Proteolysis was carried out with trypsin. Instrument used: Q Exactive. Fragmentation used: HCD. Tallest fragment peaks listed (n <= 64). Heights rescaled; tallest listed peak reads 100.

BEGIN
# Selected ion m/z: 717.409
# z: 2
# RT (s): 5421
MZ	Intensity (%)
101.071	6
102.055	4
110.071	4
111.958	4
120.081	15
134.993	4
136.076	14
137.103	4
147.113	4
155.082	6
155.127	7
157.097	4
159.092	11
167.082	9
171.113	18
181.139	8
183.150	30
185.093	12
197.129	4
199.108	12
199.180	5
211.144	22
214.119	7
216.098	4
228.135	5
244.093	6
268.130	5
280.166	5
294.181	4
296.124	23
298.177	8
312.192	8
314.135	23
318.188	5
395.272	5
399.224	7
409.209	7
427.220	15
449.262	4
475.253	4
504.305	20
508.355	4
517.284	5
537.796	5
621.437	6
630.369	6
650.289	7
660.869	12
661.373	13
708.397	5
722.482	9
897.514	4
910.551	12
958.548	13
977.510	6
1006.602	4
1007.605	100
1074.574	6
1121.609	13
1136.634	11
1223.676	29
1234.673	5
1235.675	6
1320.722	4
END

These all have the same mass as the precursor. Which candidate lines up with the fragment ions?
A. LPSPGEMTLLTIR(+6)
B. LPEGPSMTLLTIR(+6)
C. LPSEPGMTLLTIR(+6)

C, which is LPSEPGMTLLTIR(+6). Match counts for b and y ions: 11 for A, 9 for B and 15 for C.

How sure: secure, 99%
What each peak is: 102.055 (imm E), 155.082 (PG internal), 157.097 (PS-CO internal), 167.082 (PS-H2O internal), 181.139 (y1), 183.150 (a2), 185.093 (PS internal), 211.144 (b2), 280.166 (b3-H2O), 296.124 (PSE-H2O internal), 298.177 (b3), 314.135 (PSE internal), 395.272 (y3), 399.224 (a4), 409.209 (b4-H2O), 427.220 (b4), 504.305 (y9++), 508.355 (y4), 621.437 (y5), 660.869 (y12++), 661.373 (y12++ isotope), 722.482 (y6), 910.551 (y8), 1007.605 (y9), 1136.634 (y10), 1223.676 (y11), 1235.675 (b12-H2O), 1320.722 (y12)